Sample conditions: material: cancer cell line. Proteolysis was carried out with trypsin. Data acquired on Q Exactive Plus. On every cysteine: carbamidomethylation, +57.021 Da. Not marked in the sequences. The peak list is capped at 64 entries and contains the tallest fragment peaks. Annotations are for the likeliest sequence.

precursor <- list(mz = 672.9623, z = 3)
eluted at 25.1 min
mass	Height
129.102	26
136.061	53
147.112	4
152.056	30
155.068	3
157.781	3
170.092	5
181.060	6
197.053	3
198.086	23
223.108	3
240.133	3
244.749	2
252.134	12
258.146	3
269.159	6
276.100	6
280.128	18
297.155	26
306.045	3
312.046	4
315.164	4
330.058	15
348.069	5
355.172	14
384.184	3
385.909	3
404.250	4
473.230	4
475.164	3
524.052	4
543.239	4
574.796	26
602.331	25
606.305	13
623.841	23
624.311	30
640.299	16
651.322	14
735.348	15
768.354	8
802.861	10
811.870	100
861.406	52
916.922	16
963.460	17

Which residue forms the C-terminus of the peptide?
Lysine (K)

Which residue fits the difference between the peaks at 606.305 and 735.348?
A gap of 129.043 fits glutamate (E), residue mass 129.043.

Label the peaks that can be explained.
* 129.102 = y1-H2O
* 147.112 = y1
* 198.086 = b2-H3PO4
* 258.146 = y2-H2O
* 297.155 = b3-H3PO4
* 315.164 = QVS internal
* 384.184 = b4-H3PO4
* 404.250 = y3
* 473.230 = y8-H2O(2+)
* 475.164 = SEEE internal
* 543.239 = b10-H3PO4(2+)
* 574.796 = y10(2+)
* 606.305 = y5
* 640.299 = prec-H3PO4(3+)
* 735.348 = y6
* 768.354 = y13(2+)
* 802.861 = y14-H2O(2+)
* 811.870 = y14(2+)
* 861.406 = y15(2+)
* 916.922 = y16-NH3(2+)
* 963.460 = y8

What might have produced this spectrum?
S[+79.9663]QVSEEEGKEVESDKEK, 99%

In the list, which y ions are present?
y1, y3, y5, y6, y8, y10, y13, y14 and y15.